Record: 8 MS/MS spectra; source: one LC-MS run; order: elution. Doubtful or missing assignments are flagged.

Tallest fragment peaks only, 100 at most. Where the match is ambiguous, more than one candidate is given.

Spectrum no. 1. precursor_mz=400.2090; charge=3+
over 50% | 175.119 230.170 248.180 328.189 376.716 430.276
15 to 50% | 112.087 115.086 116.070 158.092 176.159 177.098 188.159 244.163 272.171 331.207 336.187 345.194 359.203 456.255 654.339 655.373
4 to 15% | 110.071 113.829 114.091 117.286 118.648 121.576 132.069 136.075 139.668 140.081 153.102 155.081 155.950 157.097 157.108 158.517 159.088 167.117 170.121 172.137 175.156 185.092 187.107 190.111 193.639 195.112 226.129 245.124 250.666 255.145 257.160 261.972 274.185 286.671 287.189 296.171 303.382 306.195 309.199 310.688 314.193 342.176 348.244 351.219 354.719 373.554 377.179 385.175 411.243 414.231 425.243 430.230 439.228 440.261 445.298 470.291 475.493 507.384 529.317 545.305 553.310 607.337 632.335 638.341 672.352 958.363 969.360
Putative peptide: [+229.1629]-TRS[+79.9663]DVGVR (95%)
Chemical formula: C43[13C]4H85N15[15N]O18P
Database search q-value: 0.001
From protein: Ras association domain-containing protein 2 (RASSF2, P50749)
Observed mass: 1197.605 Da
Residues whose order the peaks leave open: T1-R2
Matched peaks: imm R-NH3 at 112.087 | y(1)-H2O at 157.108 | y(1)-NH3 at 158.092 | y(1) at 175.119 | intact tag at 230.170 | b(2)++ at 244.163 | y(2)-NH3 at 257.160 | y(2) at 274.185 | y(3) at 331.207 | b(4)-H3PO4++ at 336.187 | b(4)++ at 385.175 | b(6)-H3PO4++ at 414.231 | y(4) at 430.276 | b(2)-NH3 at 470.291 | y(5) at 545.305

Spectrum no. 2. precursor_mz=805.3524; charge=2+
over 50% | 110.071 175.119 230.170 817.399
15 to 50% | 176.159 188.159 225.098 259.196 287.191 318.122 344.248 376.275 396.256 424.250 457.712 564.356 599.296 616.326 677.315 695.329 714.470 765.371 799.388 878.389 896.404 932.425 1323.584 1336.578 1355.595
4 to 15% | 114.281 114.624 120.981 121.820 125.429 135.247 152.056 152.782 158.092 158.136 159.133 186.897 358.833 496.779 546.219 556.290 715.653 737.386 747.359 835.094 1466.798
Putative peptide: [+229.1629]-GHSS[+79.9663]DSNPAIC[+57.0215]R (80%) or [+229.1629]-GHS[+79.9663]SDSNPAIC[+57.0215]R (15%)
Positional isomers that this scan does not fully resolve.
From protein: RRP12-like protein (RRP12, Q5JTH9)
Observed mass: 1608.690 Da
Matched peaks under the best match: imm H at 110.071 | y(1)-NH3 at 158.092 | y(1) at 175.119 | int. HS at 225.098 | intact tag at 230.170 | a(1) at 259.196 | b(1) at 287.191 | y(2)-NH3 at 318.122 | a(2) at 396.256 | b(2) at 424.250 | y(8)-H2O++ at 457.712 | b(8)++ at 546.219 | y(5)-NH3 at 599.296 | y(5) at 616.326 | b(5)-H3PO4 at 695.329 | y(7)-H2O at 799.388 | y(7) at 817.399 | b(7)-H3PO4 at 896.404 | y(8) at 932.425

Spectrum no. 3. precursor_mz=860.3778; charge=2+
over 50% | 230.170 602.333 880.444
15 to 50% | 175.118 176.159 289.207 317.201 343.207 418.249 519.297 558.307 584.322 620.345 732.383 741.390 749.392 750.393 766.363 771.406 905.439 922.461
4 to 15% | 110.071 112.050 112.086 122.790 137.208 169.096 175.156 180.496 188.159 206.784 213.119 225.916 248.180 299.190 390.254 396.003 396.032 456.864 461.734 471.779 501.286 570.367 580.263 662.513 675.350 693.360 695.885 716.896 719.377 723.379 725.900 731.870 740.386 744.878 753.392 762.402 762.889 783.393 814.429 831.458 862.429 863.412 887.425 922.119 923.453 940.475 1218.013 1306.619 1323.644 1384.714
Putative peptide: [+229.1629]-STTT[+79.9663]PPRC[+57.0215]S[+79.9663]PAR (99%)
Chemical formula: C61[13C]4H113N20[15N]O27P2S
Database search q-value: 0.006
From protein: Helicase SRCAP (SRCAP, Q6ZRS2)
Observed mass: 1718.741 Da
Residues whose order the peaks leave open: T4-S9, P10-A11
Matched peaks: imm R-NH3 at 112.086 | y(1) at 175.118 | intact tag at 230.170 | a(1) at 289.207 | b(1) at 317.201 | y(3) at 343.207 | a(2) at 390.254 | b(2) at 418.249 | y(8)-H3PO4++ at 461.734 | b(3)-H2O at 501.286 | b(3) at 519.297 | b(4)-H3PO4 at 602.333 | y(8)-H3PO4 at 922.461

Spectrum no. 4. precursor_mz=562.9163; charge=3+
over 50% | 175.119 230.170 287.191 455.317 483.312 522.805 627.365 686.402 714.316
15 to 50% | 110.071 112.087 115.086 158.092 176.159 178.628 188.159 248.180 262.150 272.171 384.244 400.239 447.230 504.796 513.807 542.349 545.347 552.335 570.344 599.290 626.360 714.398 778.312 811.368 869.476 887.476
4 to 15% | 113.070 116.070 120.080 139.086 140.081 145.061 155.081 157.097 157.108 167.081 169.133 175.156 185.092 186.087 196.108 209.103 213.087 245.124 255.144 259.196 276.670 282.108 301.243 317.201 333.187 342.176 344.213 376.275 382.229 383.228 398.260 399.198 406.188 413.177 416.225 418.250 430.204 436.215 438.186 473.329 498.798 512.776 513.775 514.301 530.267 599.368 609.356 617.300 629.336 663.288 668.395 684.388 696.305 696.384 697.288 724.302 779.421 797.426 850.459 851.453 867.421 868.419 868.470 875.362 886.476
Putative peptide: [+229.1629]-GPVSGSPDS[+79.9663]M[+15.9949]NASR (99%)
Chemical formula: C61[13C]4H109N19[15N]O28PS
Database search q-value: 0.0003
From protein: Inhibitor of nuclear factor kappa-B kinase subunit beta (IKBKB, O14920)
Observed mass: 1685.727 Da
Residues whose order the peaks leave open: P7-M10
Matched peaks: imm R-NH3 at 112.087 | y(1)-H2O at 157.108 | y(1)-NH3 at 158.092 | y(1) at 175.119 | intact tag at 230.170 | y(2)-NH3 at 245.124 | a(1) at 259.196 | y(2) at 262.150 | b(1) at 287.191 | y(3) at 333.187 | b(2) at 384.244 | y(4)-NH3 at 430.204 | y(8)-H3PO4++ at 438.186 | y(4) at 447.230 | a(3) at 455.317 | b(3) at 483.312 | y(5)-CH4SO at 530.267 | a(4) at 542.349 | b(4)-H2O at 552.335 | b(4) at 570.344 | a(5) at 599.368 | b(5)-H2O at 609.356 | b(5) at 627.365 | y(6)-H3PO4 at 663.288 | a(6) at 686.402 | b(6)-H2O at 696.384 | b(6) at 714.398 | y(7)-H3PO4 at 778.312 | y(8)-H3PO4 at 875.362

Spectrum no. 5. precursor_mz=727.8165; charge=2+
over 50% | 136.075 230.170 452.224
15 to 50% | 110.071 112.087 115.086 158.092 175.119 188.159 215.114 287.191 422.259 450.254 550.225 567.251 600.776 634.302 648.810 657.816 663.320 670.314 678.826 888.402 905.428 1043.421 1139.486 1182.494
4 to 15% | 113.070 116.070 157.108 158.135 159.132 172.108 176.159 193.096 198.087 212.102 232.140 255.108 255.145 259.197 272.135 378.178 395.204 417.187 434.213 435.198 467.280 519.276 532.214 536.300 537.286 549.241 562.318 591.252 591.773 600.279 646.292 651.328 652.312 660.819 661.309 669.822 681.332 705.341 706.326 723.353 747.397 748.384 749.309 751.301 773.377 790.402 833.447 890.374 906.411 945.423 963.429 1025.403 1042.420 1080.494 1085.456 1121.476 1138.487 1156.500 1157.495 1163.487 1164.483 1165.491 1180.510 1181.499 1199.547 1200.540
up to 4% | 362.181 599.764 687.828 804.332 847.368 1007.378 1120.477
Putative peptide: [+229.1629]-GYS[+79.9663]DRDGYGR (99%)
Chemical formula: C55[13C]4H89N17[15N]O23P
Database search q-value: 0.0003
From protein: RNA-binding motif protein, X chromosome (RBMX, P38159)
Observed mass: 1453.618 Da
Residues whose order the peaks leave open: S3-D4
Matched peaks: imm R-NH3 at 112.087 | imm Y at 136.075 | y(1)-H2O at 157.108 | y(1)-NH3 at 158.092 | y(1) at 175.119 | y(2)-NH3 at 215.114 | intact tag at 230.170 | y(2) at 232.140 | a(1) at 259.197 | int. DR at 272.135 | b(1) at 287.191 | y(6)++ at 362.181 | y(3)-NH3 at 378.178 | y(3) at 395.204 | a(2) at 422.259 | y(4)-H2O at 434.213 | y(4)-NH3 at 435.198 | b(2) at 450.254 | y(4) at 452.224 | b(3)-H3PO4 at 519.276 | y(5)-H2O at 549.241 | y(5)-NH3 at 550.225 | y(5) at 567.251 | b(9)-H3PO4++ at 591.773 | b(4)-H3PO4 at 634.302 | prec-H3PO4++ at 678.826 | y(6)-H2O at 705.341 | y(6)-NH3 at 706.326 | y(6) at 723.353 | b(5)-H3PO4 at 790.402 | b(6)-H3PO4 at 905.428 | b(7)-H2O at 1042.420

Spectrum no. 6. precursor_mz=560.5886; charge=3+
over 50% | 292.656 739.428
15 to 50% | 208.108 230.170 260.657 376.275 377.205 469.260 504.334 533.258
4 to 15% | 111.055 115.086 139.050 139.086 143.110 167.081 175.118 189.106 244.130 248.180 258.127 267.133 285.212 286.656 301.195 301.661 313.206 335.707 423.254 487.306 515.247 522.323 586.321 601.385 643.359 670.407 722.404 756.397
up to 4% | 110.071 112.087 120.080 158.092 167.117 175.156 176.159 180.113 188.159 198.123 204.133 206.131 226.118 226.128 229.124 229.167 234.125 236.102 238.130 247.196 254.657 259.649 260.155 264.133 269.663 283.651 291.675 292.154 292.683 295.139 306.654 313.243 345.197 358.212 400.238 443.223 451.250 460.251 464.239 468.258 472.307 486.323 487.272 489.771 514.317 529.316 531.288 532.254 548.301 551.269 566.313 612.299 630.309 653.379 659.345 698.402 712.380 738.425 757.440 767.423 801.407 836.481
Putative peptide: [+229.1629]-M[+15.9949]SS[+79.9663]PPSS[+79.9663]PQK[+229.1629] (90%)
Chemical formula: C59[13C]8H114N14[15N]2O27P2S
From protein: Fibronectin type-III domain-containing protein 3A (FNDC3A, Q9Y2H6)
Observed mass: 1678.744 Da
Residues whose order the peaks leave open: S3-S7
Matched peaks: intact tag at 230.170 | y(3)-NH3++ at 292.683 | y(3)++ at 301.195 | y(4)-H3PO4++ at 335.707 | y(1) at 376.275 | b(1) at 377.205 | b(2)-CH4SO at 400.238 | b(2) at 464.239 | y(2)-H2O at 486.323 | y(2)-NH3 at 487.306 | y(2) at 504.334 | b(3)-H3PO4 at 533.258 | y(3) at 601.385 | b(4)-H3PO4 at 630.309 | y(4)-H3PO4 at 670.407 | y(5)-H3PO4 at 757.440

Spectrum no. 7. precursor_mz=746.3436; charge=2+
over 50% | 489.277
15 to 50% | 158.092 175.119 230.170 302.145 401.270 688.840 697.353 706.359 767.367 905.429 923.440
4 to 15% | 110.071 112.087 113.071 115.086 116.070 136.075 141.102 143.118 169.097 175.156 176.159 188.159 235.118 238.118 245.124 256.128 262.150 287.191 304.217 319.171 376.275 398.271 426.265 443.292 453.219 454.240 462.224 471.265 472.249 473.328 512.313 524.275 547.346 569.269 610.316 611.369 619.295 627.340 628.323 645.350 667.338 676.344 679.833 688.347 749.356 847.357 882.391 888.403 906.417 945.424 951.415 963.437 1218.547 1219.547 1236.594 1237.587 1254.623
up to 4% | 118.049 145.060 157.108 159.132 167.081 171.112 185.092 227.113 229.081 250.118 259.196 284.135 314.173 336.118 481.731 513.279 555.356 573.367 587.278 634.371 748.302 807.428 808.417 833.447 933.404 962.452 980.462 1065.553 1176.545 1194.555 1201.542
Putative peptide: [+229.1629]-GRS[+79.9663]DYDGIGSR (99%)
Chemical formula: C55[13C]4H96N18[15N]O24P
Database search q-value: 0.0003
From protein: ATP-dependent RNA helicase DDX3X (DDX3X, O00571)
Observed mass: 1490.673 Da
Residues whose order the peaks leave open: Y5-D6, G7-I8
Matched peaks: imm R-NH3 at 112.087 | imm Y at 136.075 | int. GI-CO at 143.118 | int. GS at 145.060 | y(1)-H2O at 157.108 | y(1)-NH3 at 158.092 | int. GI at 171.112 | y(1) at 175.119 | intact tag at 230.170 | y(2)-NH3 at 245.124 | a(1) at 259.196 | y(2) at 262.150 | b(1) at 287.191 | y(3)-NH3 at 302.145 | y(3) at 319.171 | int. YDG at 336.118 | b(2)-NH3 at 426.265 | b(2) at 443.292 | b(6)-H3PO4++ at 453.219 | y(5)-H2O at 471.265 | y(5)-NH3 at 472.249 | b(7)-H3PO4++ at 481.731 | y(5) at 489.277 | b(3)-H3PO4 at 512.313 | y(6)-NH3 at 587.278 | b(4)-H3PO4 at 627.340 | prec-H3PO4++ at 697.353 | y(7)-H2O at 749.356 | y(7) at 767.367 | y(8) at 882.391 | b(6)-H3PO4 at 905.429 | y(9)-H3PO4 at 951.415 | b(7)-H3PO4 at 962.452

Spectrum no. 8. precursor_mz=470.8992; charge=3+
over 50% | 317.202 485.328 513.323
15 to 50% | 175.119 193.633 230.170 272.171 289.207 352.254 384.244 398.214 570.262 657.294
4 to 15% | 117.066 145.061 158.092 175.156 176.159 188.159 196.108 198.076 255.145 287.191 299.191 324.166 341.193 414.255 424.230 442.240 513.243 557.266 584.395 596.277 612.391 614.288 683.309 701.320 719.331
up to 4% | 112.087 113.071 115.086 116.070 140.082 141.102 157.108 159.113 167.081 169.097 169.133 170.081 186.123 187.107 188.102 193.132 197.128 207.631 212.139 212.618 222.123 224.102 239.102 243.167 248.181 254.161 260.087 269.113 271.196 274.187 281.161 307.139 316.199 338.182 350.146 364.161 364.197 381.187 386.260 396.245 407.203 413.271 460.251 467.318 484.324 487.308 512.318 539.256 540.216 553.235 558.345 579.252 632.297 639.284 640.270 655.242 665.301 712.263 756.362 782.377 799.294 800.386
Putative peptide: [+229.1629]-SPVVSGDTS[+79.9663]PR (98%)
Chemical formula: C53[13C]4H97N15[15N]O23P
From protein: Microtubule-associated protein tau (MAPT, P10636)
Observed mass: 1409.676 Da
Residues whose order the peaks leave open: T8-S9
Matched peaks: imm R-NH3 at 112.087 | int. SG-CO at 117.066 | int. SG at 145.061 | y(1)-H2O at 157.108 | y(1)-NH3 at 158.092 | int. VS-CO at 159.113 | int. VS-H2O at 169.097 | int. PV-CO at 169.133 | y(1) at 175.119 | int. VS at 187.107 | int. PV at 197.128 | intact tag at 230.170 | y(2)-H2O at 254.161 | y(2)-NH3 at 255.145 | int. SGD at 260.087 | y(2) at 272.171 | a(1) at 289.207 | b(1) at 317.202 | y(3)-H3PO4 at 341.193 | a(2) at 386.260 | b(2)-H2O at 396.245 | b(2) at 414.255 | y(4)-H3PO4 at 442.240 | a(3) at 485.328 | b(3) at 513.323 | y(4) at 540.216 | y(5)-H3PO4 at 557.266 | a(4) at 584.395 | b(4) at 612.391 | y(6)-H3PO4 at 614.288 | y(5) at 655.242 | y(7)-H3PO4 at 701.320 | y(6) at 712.263 | y(7) at 799.294 | y(8)-H3PO4 at 800.386

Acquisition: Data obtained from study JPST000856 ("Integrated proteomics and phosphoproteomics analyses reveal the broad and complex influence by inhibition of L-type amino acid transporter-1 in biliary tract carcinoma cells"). The sample under study is from Homo sapiens. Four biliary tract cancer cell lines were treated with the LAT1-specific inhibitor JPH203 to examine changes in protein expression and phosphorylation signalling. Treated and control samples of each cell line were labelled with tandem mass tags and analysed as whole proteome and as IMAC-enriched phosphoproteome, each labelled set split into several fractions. The proteins were cleaved with trypsin. Which instrument? Q Exactive.